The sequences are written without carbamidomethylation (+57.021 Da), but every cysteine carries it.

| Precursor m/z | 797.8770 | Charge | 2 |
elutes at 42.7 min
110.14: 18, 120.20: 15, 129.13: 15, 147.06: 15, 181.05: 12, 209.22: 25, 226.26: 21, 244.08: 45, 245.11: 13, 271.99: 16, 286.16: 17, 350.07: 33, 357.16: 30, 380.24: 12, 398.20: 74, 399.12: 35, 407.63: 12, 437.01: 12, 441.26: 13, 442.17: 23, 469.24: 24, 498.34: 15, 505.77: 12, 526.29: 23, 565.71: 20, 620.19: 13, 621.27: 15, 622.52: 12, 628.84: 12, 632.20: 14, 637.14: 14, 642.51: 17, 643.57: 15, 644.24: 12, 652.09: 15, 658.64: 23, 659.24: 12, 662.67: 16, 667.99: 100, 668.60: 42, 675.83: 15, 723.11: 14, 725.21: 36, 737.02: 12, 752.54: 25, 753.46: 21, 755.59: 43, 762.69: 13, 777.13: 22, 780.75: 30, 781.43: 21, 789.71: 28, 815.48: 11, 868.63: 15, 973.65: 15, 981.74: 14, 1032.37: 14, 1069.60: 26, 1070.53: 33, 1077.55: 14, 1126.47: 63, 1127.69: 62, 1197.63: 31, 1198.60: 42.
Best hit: FLHAGPGYGGSCFPK (confidence 99%)
Chemical formula: C74H103N19O19S
Theoretical neutral mass: 1593.7398 Da
Intensity explained: 35%
Bond coverage: 7 of 14
Precursor neutral mass: 1593.739 Da
Residues whose order the peaks leave open: F1-L2, P6-Y8, G9-F13
Interpreted peaks:
mz,ion
110.14,H immonium
129.13,y(1)-H2O
147.06,y(1)
244.08,y(2)
380.24,b(3)-H2O
398.20,b(3)
441.26,a(4)
469.24,b(4)
498.34,a(5)
526.29,b(5)
620.19,y(5)-H2O
621.27,y(5)-NH3
667.99,y(13) 2+
752.54,y(7)
1069.60,y(10)
1126.47,y(11)
1197.63,y(12)

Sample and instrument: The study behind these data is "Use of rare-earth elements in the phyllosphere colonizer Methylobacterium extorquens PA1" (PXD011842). The sample derives from Methylorubrum extorquens PA1. The sample: strain: PA1; material: bacterial cells. The proteins were cleaved with trypsin. Fragmentation by HCD; spectra measured on Orbitrap Fusion. Fragment masses are of low resolution, good to about 0.5 m/z.